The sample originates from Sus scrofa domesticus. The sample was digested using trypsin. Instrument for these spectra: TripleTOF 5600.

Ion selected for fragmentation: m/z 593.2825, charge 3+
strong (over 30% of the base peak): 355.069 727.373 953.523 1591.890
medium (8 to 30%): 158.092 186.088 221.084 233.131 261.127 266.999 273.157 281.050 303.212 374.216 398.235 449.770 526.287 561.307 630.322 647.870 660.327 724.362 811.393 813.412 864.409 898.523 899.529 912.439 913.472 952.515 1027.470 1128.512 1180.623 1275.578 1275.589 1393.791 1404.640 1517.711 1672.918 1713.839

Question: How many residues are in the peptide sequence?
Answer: Peptide length = 14 residues.

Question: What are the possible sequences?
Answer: M[Oxidation]LLEFTDTSYEEKR - almost certain

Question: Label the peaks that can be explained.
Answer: [(811.393, "y6"), (233.131, "a2"), (1517.711, "y12"), (724.362, "y5"), (261.127, "b2"), (1404.640, "y11"), (1128.512, "y9"), (1275.589, "y10"), (374.216, "b3"), (1027.470, "y8"), (158.092, "y1-NH3"), (912.439, "y7"), (303.212, "y2"), (561.307, "y4")]